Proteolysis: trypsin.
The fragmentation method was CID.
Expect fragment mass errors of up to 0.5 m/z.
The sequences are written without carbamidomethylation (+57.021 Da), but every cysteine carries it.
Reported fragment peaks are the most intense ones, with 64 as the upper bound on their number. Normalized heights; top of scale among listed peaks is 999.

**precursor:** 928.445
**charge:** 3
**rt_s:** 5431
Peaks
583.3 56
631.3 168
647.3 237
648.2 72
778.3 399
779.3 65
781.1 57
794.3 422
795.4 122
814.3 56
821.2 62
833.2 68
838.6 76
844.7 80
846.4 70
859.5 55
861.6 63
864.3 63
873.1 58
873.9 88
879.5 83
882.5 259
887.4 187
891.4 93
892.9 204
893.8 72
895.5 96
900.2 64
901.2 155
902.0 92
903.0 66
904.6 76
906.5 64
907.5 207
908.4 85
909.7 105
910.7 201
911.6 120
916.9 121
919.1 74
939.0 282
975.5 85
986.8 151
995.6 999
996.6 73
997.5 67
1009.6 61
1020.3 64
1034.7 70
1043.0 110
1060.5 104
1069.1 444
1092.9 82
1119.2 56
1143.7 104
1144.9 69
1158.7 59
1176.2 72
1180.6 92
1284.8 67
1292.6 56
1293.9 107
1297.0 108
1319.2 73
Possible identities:
  LTICEGEDGTESSLGDVLIFPDM(+15.99)IR [90%]
PTMs: oxidation on M23; Molecular formula: C118H191N29O44S2; Calculated monoisotopic mass: 2782.3041 Da; Share of listed intensity explained: 40%; Precursor neutral mass: 2782.313 Da; Order taken from the database: L1-G9, T10-S12, S13-V17, P21-R25
Fragment ions: b19(2+) at 995.6; b20(2+) at 1069.1; y6 at 794.3; b18(2+) at 939.0; b17(2+) at 882.5; y5 at 647.3; y7 at 907.5; y6+i at 795.4; b9 at 975.5; y7+i at 908.4; y5+i at 648.2; b12 at 1292.6